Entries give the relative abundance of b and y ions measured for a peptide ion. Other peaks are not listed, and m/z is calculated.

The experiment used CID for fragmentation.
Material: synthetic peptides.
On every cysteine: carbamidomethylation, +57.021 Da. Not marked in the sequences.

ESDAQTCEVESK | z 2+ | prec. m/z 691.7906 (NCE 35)
234.14 122 y2+
332.11 27 b3+
363.19 283 y3+
403.15 40 b4+
462.26 203 y4+
490.72 81 y8++
526.24 40 y9++
531.20 108 b5+
583.75 40 y10++
591.30 230 y5+
627.27 40 y11++
632.25 40 b6+
751.33 486 y6+
792.28 27 b7+
852.38 999 y7+
921.33 54 b8+
980.44 297 y8+
1020.39 108 b9+
1051.47 95 y9+
1149.44 81 b10+
1166.50 67 y10+
1236.47 27 b11+

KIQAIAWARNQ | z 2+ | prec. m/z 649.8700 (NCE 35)
242.19 80 b2+
261.12 20 y2+
313.21 130 b6++
370.24 50 b3+
373.19 10 y6++
406.24 20 b7++
417.22 140 y3+
441.28 80 b4+
488.26 260 y4+
519.81 120 b9++
529.28 70 y9++
554.37 320 b5+
576.84 360 b10++
585.82 160 y10++
625.40 240 b6+
674.34 529 y5+
745.37 999 y6+
811.48 140 b7+
858.46 400 y7+
882.52 80 b8+
929.50 440 y8+
1038.62 60 b9+
1057.55 629 y9+
1152.66 240 b10+
1170.64 280 y10+

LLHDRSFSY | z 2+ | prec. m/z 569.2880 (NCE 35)
182.08 30 y1+
227.18 20 b2+
269.11 40 y2+
364.23 50 b3+
435.24 60 b7++
456.20 999 y7++
479.26 280 b4+
512.75 100 y8++
635.36 20 b5+
659.31 40 y5+
722.39 20 b6+
774.34 120 y6+
869.46 70 b7+
911.40 110 y7+
956.49 20 b8+

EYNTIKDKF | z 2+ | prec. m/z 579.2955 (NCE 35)
166.09 92 y1+
293.11 111 b2+
294.18 278 y2+
376.22 37 y6++
407.16 111 b3+
409.21 204 y3+
432.71 518 b7++
433.24 185 y7++
496.76 999 b8++
508.20 111 b4+
514.77 444 y8++
537.30 647 y4+
621.29 74 b5+
650.39 240 y5+
751.43 259 y6+
864.41 259 b7+
865.48 481 y7+
992.50 278 b8+

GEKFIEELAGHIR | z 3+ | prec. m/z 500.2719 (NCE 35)
158.09 20 b3++
175.12 60 y1+
187.07 30 b2+
213.13 80 y3++
231.62 20 b4++
241.65 100 y4++
277.16 160 y5++
288.20 110 y2+
315.17 40 b3+
333.71 210 y6++
398.23 100 y7++
417.21 60 b7++
425.26 170 y3+
462.23 120 b4+
473.75 100 b8++
482.28 999 y4+
519.29 180 y9++
537.78 10 b10++
553.32 729 y5+
575.32 70 b5+
592.82 579 y10++
606.31 80 b11++
656.87 350 y11++
662.85 30 b12++
666.40 150 y6+
704.36 100 b6+
721.39 20 y12++
795.45 70 y7+
833.40 300 b7+
924.49 40 y8+
946.49 100 b8+
1017.53 20 b9+

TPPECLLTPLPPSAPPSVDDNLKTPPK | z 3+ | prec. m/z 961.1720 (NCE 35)
341.22 40 y3+
442.27 20 y4+
563.81 20 y10++
655.85 10 y12++
698.32 40 b6+
704.38 629 y13++
739.90 40 y14++
783.41 20 y15++
797.49 20 y7+
811.40 110 b7+
880.46 999 y17++
912.45 150 b8+
937.01 20 y18++
1027.54 40 y9+
1036.06 260 y20++
1092.60 100 y21++
1122.59 310 b10+
1126.61 10 y10+
1149.14 40 y22++
1213.64 10 y11+
1220.62 10 b23++
1229.16 40 y23++
1271.15 40 b24++
1293.68 20 y24++
1310.70 60 y12+
1319.68 10 b25++
1342.20 170 y25++
1390.73 10 y26++
1403.72 10 b13+
1407.75 230 y13+
1474.76 150 b14+
1478.78 10 y14+
1662.87 20 y16+
1759.92 10 y17+

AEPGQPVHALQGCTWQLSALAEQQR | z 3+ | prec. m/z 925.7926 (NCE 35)
303.18 28 y2+
431.24 183 y3+
483.22 28 b5+
560.28 450 y4+
572.31 14 y10++
593.30 14 b12++
631.32 675 y5+
665.35 42 y11++
673.32 14 b13++
679.34 28 b7+
715.87 14 y12++
723.84 28 b14++
744.40 493 y6+
795.89 28 y13++
815.44 324 y7+
816.40 211 b8+
824.40 56 y14++
880.91 436 b16++
887.44 14 b9+
888.43 56 y15++
902.47 675 y8+
937.45 141 b17++
944.97 28 y16++
980.97 197 b18++
1000.52 84 b10+
1015.55 310 y9+
1016.49 577 b19++
1049.02 84 y18++
1073.03 999 b20++
1098.55 14 y19++
1108.55 717 b21++
1128.58 84 b11+
1143.61 183 y10+
1147.08 113 y20++
1173.07 380 b22++
1185.60 14 b12+
1237.10 197 b23++
1239.62 28 y22++
1288.15 267 y23++
1301.13 225 b24++
1329.69 42 y11+
1345.63 28 b13+
1430.74 42 y12+
1446.68 28 b14+
1632.76 28 b15+

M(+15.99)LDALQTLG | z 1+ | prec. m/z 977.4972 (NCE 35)
376.15 20 b3+
418.23 20 y4+
447.19 40 b4+
531.31 10 y5+
560.27 90 b5+
688.33 160 b6+
789.38 250 b7+
902.47 999 b8+